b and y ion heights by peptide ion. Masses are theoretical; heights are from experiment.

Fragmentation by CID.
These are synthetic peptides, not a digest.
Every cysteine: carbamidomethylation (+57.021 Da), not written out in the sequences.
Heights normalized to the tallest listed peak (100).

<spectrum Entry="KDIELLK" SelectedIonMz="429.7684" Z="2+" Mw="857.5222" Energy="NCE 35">
<MZ>147.113 244.129 260.197 356.716 357.213 373.281 486.256 502.324 599.340 615.408 712.424 730.435</MZ>
<I>9 2 3 1 2 11 4 5 6 25 25 100</I>
<label>"y1" "b2" "y2" "b6++" "b3" "y3" "b4" "y4" "b5" "y5" "b6" "y6"</label>
</spectrum>

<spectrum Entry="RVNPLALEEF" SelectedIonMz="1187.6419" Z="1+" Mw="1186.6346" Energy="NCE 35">
<MZ>370.220 580.357 608.293 651.394 764.478 818.429 893.520 932.472 1022.563</MZ>
<I>4 6 1 12 13 6 100 2 95</I>
<label>"b3" "b5" "y5" "b6" "b7" "y7" "b8" "y8" "b9"</label>
</spectrum>

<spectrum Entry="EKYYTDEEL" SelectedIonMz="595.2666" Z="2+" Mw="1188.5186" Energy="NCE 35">
<MZ>258.145 261.145 292.639 343.163 390.187 400.677 421.208 465.198 505.214 529.719 530.745 584.271 606.262 685.319 769.325 800.346 929.389 932.388 1058.431 1060.483</MZ>
<I>11 13 3 9 16 6 23 6 26 25 27 28 40 19 31 12 18 100 42 3</I>
<label>"b2" "y2" "b4++" "b5++" "y3" "b6++" "b3" "b7++" "y4" "b8++" "y8++" "b4" "y5" "b5" "y6" "b6" "b7" "y7" "b8" "y8"</label>
</spectrum>

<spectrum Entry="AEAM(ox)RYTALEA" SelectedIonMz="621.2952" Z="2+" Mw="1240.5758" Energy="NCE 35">
<MZ>201.087 219.098 272.124 288.134 332.182 403.219 419.159 420.189 455.708 504.266 512.250 521.255 575.261 576.771 585.777 667.330 738.324 823.431 839.372 910.409 970.466 1023.493 1041.503</MZ>
<I>9 10 1 2 4 3 1 2 7 3 23 4 6 100 3 2 5 3 12 14 2 35 2</I>
<label>"b2" "y2" "b3" "b5++" "y3" "y4" "b4" "b7++" "b8++" "y5" "b9++" "y9++" "b5" "b10++" "y10++" "y6" "b6" "y7" "b7" "b8" "y8" "b9" "y9"</label>
</spectrum>

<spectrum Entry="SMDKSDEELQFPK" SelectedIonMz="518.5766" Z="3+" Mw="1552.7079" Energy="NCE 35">
<MZ>219.080 244.166 260.150 316.692 332.634 334.107 381.213 391.234 397.155 445.735 462.202 503.248 582.248 610.812 632.377 655.782 664.261 668.325 704.308 733.845 761.419 793.303 890.462 922.346 1035.430</MZ>
<I>7 6 2 4 2 2 2 10 4 3 15 7 5 2 16 7 7 100 6 8 7 5 3 9 1</I>
<label>"b2" "y2" "y4++" "y5++" "b6++" "b3" "y6++" "y3" "b7++" "y7++" "b4" "y8++" "b10++" "y10++" "y5" "b11++" "b6" "y11++" "b12++" "y12++" "y6" "b7" "y7" "b8" "b9"</label>
</spectrum>

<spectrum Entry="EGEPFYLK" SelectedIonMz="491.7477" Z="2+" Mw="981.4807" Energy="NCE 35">
<MZ>147.113 260.197 316.114 334.194 398.716 413.167 423.260 427.226 560.235 570.329 667.381 723.298 796.424 836.383 853.445</MZ>
<I>7 34 6 100 6 1 35 2 1 17 98 4 1 2 1</I>
<label>"y1" "y2" "b3" "y5++" "y6++" "b4" "y3" "y7++" "b5" "y4" "y5" "b6" "y6" "b7" "y7"</label>
</spectrum>

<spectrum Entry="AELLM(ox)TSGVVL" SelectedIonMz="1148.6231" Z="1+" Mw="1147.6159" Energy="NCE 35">
<MZ>474.292 574.291 575.340 675.338 722.375 762.370 819.392 835.459 918.460 948.543 1017.529</MZ>
<I>1 4 2 5 4 5 7 3 87 2 100</I>
<label>"y5" "b5" "y6" "b6" "y7" "b7" "b8" "y8" "b9" "y9" "b10"</label>
</spectrum>

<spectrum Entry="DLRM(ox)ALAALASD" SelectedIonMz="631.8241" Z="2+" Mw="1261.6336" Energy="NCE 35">
<MZ>221.077 292.114 405.198 429.729 476.235 486.271 517.769 521.789 532.255 547.272 565.305 574.311 603.292 660.356 716.376 787.413 858.450 878.429 971.534 1042.571</MZ>
<I>9 12 16 5 15 43 3 100 2 15 75 2 14 3 13 21 32 1 50 24</I>
<label>"y2" "y3" "y4" "b8++" "y5" "b9++" "y10++" "b10++" "b4" "y6" "b11++" "y11++" "b5" "y7" "b6" "b7" "b8" "y9" "b9" "b10"</label>
</spectrum>

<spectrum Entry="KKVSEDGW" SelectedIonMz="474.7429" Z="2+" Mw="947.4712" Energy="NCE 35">
<MZ>205.097 222.152 257.197 262.119 286.674 344.187 356.266 372.698 377.146 410.695 443.298 506.188 572.340 593.220 687.367 692.289 744.389 820.384</MZ>
<I>77 8 11 77 6 13 34 26 21 8 92 9 28 21 100 21 77 23</I>
<label>"y1" "b4++" "b2" "y2" "b5++" "b6++" "b3" "b7++" "y3" "y7++" "b4" "y4" "b5" "y5" "b6" "y6" "b7" "y7"</label>
</spectrum>

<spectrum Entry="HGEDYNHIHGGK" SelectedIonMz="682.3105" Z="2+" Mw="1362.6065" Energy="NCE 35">
<MZ>195.088 261.156 324.130 398.215 427.165 439.157 511.299 552.236 580.747 602.221 609.258 613.781 648.358 716.263 762.401 853.322 925.464 966.406 1040.491 1103.465 1160.487 1169.533 1226.555</MZ>
<I>6 74 13 74 10 71 13 48 39 26 26 19 42 23 26 61 71 100 16 71 52 6 29</I>
<label>"b2" "y3" "b3" "y4" "b7++" "b4" "y5" "b9++" "b10++" "b5" "b11++" "y11++" "y6" "b6" "y7" "b7" "y8" "b8" "y9" "b9" "b10" "y10" "y11"</label>
</spectrum>

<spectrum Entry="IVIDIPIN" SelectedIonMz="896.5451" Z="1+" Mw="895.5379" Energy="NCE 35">
<MZ>326.244 343.198 441.271 456.282 554.355 571.309 651.408 684.393 764.492 783.461</MZ>
<I>7 99 72 9 100 6 16 8 25 6</I>
<label>"b3" "y3" "b4" "y4" "b5" "y5" "b6" "y6" "b7" "y7"</label>
</spectrum>

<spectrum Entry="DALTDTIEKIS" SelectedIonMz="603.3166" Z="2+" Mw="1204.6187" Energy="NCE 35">
<MZ>219.134 300.155 347.229 401.203 476.271 494.253 510.285 516.230 550.795 589.356 617.278 730.362 805.430 859.404 906.478 987.499 1100.583</MZ>
<I>5 5 3 5 7 100 7 2 85 7 3 5 5 17 8 86 10</I>
<label>"y2" "b3" "y3" "b4" "y4" "b9++" "y9++" "b5" "b10++" "y5" "b6" "b7" "y7" "b8" "y8" "b9" "b10"</label>
</spectrum>